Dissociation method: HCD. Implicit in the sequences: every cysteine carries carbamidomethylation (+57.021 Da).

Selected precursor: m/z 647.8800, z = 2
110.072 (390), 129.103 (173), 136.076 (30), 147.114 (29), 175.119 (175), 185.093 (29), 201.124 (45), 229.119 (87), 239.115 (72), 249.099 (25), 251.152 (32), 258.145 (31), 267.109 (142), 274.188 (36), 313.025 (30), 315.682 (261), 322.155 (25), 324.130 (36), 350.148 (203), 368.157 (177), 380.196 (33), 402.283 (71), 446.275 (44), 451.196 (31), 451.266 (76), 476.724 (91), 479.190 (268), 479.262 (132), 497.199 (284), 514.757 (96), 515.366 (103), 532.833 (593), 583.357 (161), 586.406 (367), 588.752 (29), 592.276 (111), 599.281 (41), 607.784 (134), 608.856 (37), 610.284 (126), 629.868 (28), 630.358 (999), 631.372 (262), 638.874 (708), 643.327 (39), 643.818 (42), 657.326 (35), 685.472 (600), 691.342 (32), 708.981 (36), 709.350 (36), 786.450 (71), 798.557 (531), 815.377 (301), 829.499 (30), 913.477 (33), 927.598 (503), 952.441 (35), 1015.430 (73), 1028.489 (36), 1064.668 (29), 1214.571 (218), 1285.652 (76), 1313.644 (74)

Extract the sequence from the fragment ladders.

Precursor m/z = 647.8800, charge = 2+, neutral mass = 1293.745 Da.

y series | from C-terminus | start H2O + H+ (19.018):
y2 274.188: +255.170 = a gap consistent with R + V
y3 402.283: +128.095 = K
y4 515.366: +113.083 = L/I
y5 586.406: +71.040 = A
y6 685.472: +99.066 = V
y7 798.557: +113.085 = L/I
y8 927.598: +129.041 = E
y9 1064.668: +137.070 = H
Delta (MH+ - last y): 230.08 = a gap consistent with E + T

b-ion ladder, read starting at the N-terminus, from a single proton (1.007):
b 368.157: +367.150 = a gap, not read here
b 497.199: +129.042 = E
b 610.284: +113.085 = L/I
b 709.350: +99.066 = V

Partial sequence: <230.08>HELVALK<255.170>. I and L are not distinguished.

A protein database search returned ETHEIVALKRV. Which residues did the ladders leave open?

- ET: calculated 230.090, observed 230.08
- RV: calculated 255.170, observed 255.170
Its calculated mass is 1293.740 Da, and the precursor gives 1293.745.

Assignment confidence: 99%
Interpreted peaks: 110.072 -> H immonium, 239.115 -> TH internal, 249.099 -> HE-18 internal, 267.109 -> HE internal, 274.188 -> y2, 350.148 -> b3-18, 368.157 -> b3, 380.196 -> HEI internal, 402.283 -> y3, 479.190 -> b4-18, 479.262 -> HEIV internal, 497.199 -> b4, 515.366 -> y4, 532.833 -> y9^2, 583.357 -> y10^2, 586.406 -> y5, 592.276 -> b5-18, 610.284 -> b5, 638.874 -> p-18^2, 685.472 -> y6, 691.342 -> b6-18, 709.350 -> b6, 798.557 -> y7, 927.598 -> y8, 1064.668 -> y9